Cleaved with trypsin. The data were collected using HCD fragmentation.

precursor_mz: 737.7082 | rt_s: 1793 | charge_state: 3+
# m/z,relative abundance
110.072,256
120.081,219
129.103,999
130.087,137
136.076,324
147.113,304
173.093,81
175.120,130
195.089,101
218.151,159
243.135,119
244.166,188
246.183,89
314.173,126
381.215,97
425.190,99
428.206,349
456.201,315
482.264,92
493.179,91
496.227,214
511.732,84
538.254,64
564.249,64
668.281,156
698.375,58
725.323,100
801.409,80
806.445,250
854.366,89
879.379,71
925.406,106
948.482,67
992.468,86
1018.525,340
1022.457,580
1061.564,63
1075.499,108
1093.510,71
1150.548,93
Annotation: {"175.120": "y1", "725.323": "y6", "854.366": "y7", "925.406": "y8", "1022.457": "y9", "511.732": "y9 2+", "1150.548": "y10", "801.409": "b7", "948.482": "b8", "1061.564": "b9", "120.081": "immonium F", "136.076": "immonium Y"}
Potential peptides:
* KTQSINEFLKPAEGENYSR (high, 90%)
Molecular formula: C96H151N27O33
Precursor mass error: +2.7 ppm
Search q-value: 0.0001
Neutral mass: 2210.103 Da
Order not fixed by the main ion series: K1-E7, G14-S18